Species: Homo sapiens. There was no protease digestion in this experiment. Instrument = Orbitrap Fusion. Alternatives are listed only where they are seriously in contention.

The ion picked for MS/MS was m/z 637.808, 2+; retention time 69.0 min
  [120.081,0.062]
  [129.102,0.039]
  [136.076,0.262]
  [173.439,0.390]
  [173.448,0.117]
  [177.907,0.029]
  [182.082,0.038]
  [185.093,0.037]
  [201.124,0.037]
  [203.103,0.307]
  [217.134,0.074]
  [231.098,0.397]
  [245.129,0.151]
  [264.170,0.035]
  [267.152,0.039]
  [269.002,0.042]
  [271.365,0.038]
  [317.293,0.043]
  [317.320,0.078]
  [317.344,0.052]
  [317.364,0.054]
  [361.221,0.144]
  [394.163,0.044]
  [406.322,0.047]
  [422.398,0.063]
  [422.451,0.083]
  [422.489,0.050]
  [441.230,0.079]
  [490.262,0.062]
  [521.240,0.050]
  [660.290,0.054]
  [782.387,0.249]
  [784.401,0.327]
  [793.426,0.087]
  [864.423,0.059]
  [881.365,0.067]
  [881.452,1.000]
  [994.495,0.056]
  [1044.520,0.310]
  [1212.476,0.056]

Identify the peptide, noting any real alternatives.
TEYPFFESRV (confidence 99%)

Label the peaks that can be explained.
mz,ion
120.081,F immonium
136.076,Y immonium
203.103,a2
217.134,internal PF-28
231.098,b2
245.129,internal PF
361.221,y3
394.163,b3
441.230,y7^2
490.262,y4
521.240,internal PFFE
784.401,y6
864.423,y7-17
881.452,y7
1044.520,y8

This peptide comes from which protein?
Insulin-like growth factor 1 receptor (IGF1R, P08069), residues 773 to 782.

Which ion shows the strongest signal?
m/z 881.452, ion y7, the last 7 residues (PFFESRV), charge 1+.

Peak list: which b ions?
b2 and b3.